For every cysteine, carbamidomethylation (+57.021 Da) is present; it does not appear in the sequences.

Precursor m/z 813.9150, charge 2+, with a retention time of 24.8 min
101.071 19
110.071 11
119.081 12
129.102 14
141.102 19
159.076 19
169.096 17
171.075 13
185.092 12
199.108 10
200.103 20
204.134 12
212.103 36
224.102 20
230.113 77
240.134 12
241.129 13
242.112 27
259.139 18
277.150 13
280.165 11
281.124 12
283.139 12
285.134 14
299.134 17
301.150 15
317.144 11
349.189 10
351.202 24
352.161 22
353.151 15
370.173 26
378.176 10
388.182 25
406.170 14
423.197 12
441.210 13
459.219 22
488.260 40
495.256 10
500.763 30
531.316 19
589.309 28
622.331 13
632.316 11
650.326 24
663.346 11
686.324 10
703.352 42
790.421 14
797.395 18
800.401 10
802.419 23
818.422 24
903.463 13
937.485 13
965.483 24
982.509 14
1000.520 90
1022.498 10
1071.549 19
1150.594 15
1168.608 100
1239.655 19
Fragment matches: [(101.071, "immonium Q"), (110.071, "immonium H"), (129.102, "y1-H2O"), (141.102, "int(AP-CO)"), (159.076, "b2"), (169.096, "int(AP)"), (199.108, "int(PT)"), (200.103, "int(QA)"), (204.134, "y2"), (212.103, "int(TQ-H2O)"), (230.113, "int(TQ)"), (240.134, "int(APA)"), (242.112, "b3-H2O"), (283.139, "int(TQA-H2O)"), (285.134, "int(HF)"), (299.134, "int(STQ-H2O)"), (301.150, "int(TQA)"), (317.144, "int(STQ)"), (351.202, "y3"), (370.173, "b4-H2O"), (388.182, "b4"), (441.210, "b5-H2O"), (459.219, "b5"), (488.260, "y4"), (500.763, "y9 2+"), (589.309, "y5"), (650.326, "int(PTVNTH)"), (686.324, "y6-NH3"), (703.352, "y6"), (802.419, "y7"), (903.463, "y8"), (982.509, "y9-H2O"), (1000.520, "y9"), (1071.549, "y10"), (1150.594, "y11-H2O"), (1168.608, "y11"), (1239.655, "y12")]
First choice: ASTQAPAPTVNTHFGK, almost certain, 99%
Monoisotopic mass: 1625.8162 Da; Error: -0.4 ppm; Matched intensity: 71%; Bond coverage: 12 of 15; Stretches of unproven order: A1-S2, T3-Q4, G15-K16

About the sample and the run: Recorded for this sample: run type: standard. Fragmentation was carried out by HCD. Origin: chemical peptide synthesis.